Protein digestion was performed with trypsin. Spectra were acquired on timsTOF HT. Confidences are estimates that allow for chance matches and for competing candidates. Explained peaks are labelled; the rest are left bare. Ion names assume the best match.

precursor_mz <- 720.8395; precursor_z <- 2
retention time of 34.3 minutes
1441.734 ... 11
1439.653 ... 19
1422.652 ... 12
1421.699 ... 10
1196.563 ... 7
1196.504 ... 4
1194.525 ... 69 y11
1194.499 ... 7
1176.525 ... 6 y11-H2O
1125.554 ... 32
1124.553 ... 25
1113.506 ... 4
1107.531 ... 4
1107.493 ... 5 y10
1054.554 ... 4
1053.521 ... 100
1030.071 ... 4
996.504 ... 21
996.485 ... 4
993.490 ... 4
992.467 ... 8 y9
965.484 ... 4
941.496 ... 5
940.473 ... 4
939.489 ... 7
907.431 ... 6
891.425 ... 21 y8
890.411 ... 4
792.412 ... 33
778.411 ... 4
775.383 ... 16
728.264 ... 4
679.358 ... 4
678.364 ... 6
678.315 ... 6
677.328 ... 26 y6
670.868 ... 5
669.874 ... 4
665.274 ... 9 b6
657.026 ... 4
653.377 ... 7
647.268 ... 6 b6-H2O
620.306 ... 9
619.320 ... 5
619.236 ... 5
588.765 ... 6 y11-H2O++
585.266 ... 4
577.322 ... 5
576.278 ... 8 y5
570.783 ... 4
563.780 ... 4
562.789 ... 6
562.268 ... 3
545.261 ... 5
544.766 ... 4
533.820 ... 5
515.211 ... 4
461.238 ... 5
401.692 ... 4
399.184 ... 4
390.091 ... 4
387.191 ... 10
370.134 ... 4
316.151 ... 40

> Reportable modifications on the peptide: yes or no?
No, nothing to report.

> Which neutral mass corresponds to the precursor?
1439.664 Da; that is (m/z − 1.00728) times 2.

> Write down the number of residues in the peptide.
Residues: 13.

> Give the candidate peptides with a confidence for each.
FVSDTDVTDAGWK
Estimated probability: 0.99
Looks chimeric with: SDLAGGFNTDTTLK (2+, m/z 720.36): 316.151: b3, 577.322: y5, 678.364: y6, 792.412: y7, 996.504: y9, 1053.521: y10, 1124.553: y11